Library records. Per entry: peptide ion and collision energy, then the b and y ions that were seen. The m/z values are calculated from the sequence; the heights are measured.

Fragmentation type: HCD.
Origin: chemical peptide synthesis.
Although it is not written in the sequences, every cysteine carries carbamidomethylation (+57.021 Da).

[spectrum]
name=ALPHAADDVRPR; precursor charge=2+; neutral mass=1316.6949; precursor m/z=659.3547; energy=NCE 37
175.12;24% <y1>
185.13;3% <b2>
272.17;16% <y2>
419.24;4% <b4>
450.24;7% <y8²⁺>
518.77;33% <y9²⁺>
523.77;8% <b10²⁺>
527.34;37% <y4>
567.29;100% <y10²⁺>
642.37;18% <y5>
757.40;5% <y6>
828.43;14% <y7>
899.47;27% <y8>
1036.53;6% <y9>
1133.58;5% <y10>

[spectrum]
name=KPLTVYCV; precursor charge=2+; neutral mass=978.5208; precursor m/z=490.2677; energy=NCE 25
118.09;34% <y1>
226.15;4% <b2>
278.12;62% <y2>
339.24;9% <b3>
351.71;9% <b6²⁺>
431.73;39% <b7²⁺>
440.29;9% <b4>
441.18;19% <y3>
539.36;40% <b5>
540.25;3% <y4>
641.30;3% <y5>
702.42;100% <b6>
754.38;1% <y6>
851.43;1% <y7>
862.45;65% <b7>

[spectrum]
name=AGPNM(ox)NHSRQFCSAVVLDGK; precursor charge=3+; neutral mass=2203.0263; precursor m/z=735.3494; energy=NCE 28
147.11;21% <y1>
204.13;100% <y2>
226.12;12% <b3>
319.16;25% <y3>
432.25;16% <y4>
487.20;3% <b5>
491.22;7% <b9²⁺>
531.31;12% <y5>
555.25;13% <b10²⁺>
628.78;19% <b11²⁺>
630.38;5% <y6>
690.36;30% <y12²⁺>
708.80;10% <b12²⁺>
733.87;28% <y13²⁺>
738.30;6% <b7>
752.31;7% <b13²⁺>
787.83;26% <b14²⁺>
788.45;6% <y8>
802.40;20% <y14²⁺>
837.37;47% <b15²⁺>
859.43;17% <y15²⁺>
886.90;41% <b16²⁺>
932.94;19% <y16²⁺>
943.44;17% <b17²⁺>
948.48;13% <y9>
989.96;20% <y17²⁺>
1000.96;50% <b18²⁺>
1029.47;4% <b19²⁺>

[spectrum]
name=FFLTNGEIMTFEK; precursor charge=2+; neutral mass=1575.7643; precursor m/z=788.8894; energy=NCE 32
147.11;11% <y1>
276.16;10% <y2>
295.14;100% <b2>
408.23;9% <b3>
423.22;18% <y3>
509.28;2% <b4>
623.32;4% <b5>
655.31;31% <y5>
768.40;22% <y6>
809.38;4% <b7>
897.44;7% <y7>
954.46;38% <y8>
1068.50;50% <y9>
1169.55;47% <y10>
1282.63;23% <y11>
1429.70;1% <y12>

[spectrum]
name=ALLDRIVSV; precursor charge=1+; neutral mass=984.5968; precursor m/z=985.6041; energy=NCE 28
185.13;4% <b2>
298.21;5% <b3>
413.24;4% <b4>
569.34;36% <b5>
573.37;100% <y5>
682.42;14% <b6>
688.40;3% <y6>
781.49;13% <b7>
801.48;3% <y7>
868.53;21% <b8>